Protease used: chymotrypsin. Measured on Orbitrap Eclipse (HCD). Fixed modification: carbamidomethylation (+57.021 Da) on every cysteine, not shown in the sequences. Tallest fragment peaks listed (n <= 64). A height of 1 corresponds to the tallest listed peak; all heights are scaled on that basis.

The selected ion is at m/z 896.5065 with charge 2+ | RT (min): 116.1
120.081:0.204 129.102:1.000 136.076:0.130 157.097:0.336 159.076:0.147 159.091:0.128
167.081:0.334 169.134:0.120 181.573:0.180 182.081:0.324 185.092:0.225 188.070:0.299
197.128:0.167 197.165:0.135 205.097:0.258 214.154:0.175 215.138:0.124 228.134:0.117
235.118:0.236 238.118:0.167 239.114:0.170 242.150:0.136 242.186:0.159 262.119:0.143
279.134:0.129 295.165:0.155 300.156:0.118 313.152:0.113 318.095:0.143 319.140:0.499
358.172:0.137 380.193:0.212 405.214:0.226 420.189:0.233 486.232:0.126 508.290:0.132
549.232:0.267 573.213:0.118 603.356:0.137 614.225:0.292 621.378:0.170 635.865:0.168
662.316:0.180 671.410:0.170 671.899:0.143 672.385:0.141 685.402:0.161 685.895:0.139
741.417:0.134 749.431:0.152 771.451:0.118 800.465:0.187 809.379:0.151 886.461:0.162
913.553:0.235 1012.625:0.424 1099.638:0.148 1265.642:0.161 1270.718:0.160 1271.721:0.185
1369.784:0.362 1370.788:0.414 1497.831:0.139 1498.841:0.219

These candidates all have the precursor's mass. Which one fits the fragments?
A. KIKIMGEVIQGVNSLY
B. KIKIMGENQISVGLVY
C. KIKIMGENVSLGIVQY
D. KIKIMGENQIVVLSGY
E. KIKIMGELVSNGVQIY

Answer: E (KIKIMGELVSNGVQIY). Count of matched b and y ions: 7 for A, 3 for B, 5 for C, 3 for D and 13 for E.

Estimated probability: 99%
Annotated peaks: 136.076 immonium Y, 182.081 y1, 242.186 b2, 295.165 y2, 300.156 int. GEL, 358.172 int. VSNG, 405.214 y3-H2O, 635.865 b12 2+, 685.402 b13 2+, 749.431 b14 2+, 800.465 b7, 913.553 b8, 1012.625 b9, 1099.638 b10, 1270.718 b12, 1271.721 b12 isotope, 1369.784 b13, 1370.788 b13 isotope, 1497.831 b14, 1498.841 b14 isotope